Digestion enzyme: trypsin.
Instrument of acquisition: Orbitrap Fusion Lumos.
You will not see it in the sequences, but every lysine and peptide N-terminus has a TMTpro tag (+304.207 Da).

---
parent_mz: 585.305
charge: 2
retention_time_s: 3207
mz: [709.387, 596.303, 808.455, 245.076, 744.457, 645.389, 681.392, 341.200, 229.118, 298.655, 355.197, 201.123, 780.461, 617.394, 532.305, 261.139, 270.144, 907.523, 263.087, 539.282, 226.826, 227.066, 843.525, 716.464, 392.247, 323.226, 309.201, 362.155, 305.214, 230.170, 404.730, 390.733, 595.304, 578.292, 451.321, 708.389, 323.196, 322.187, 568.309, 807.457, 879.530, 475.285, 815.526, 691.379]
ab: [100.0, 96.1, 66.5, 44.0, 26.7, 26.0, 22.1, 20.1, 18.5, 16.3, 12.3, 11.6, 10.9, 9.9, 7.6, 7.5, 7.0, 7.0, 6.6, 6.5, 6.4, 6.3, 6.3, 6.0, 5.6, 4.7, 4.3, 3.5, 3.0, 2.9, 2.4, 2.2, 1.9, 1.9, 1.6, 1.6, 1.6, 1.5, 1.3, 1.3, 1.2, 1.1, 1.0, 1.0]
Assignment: SM[Oxidation]GLVVED (99%)
Modified residues: oxidation on M2 | Chemical formula: C43[13C]7H85N9[15N]2O18S | Intensity explained: 80% | Bond coverage: 6 of 7 | Order not shown by the fragments: E7-D8
Fragment annotation: {"709.387": "b4", "596.303": "b3", "808.455": "b5", "245.076": "y2-H2O", "744.457": "b5-CH4SO", "645.389": "b4-CH4SO", "681.392": "a4", "229.118": "VE internal", "201.123": "VE-CO internal", "780.461": "a5", "532.305": "b3-CH4SO", "907.523": "b6", "263.087": "y2", "539.282": "b2", "843.525": "b6-CH4SO", "392.247": "b1", "362.155": "y3", "305.214": "intact tag", "578.292": "b3-H2O", "568.309": "a3", "879.530": "a6", "475.285": "b2-CH4SO", "691.379": "b4-H2O"}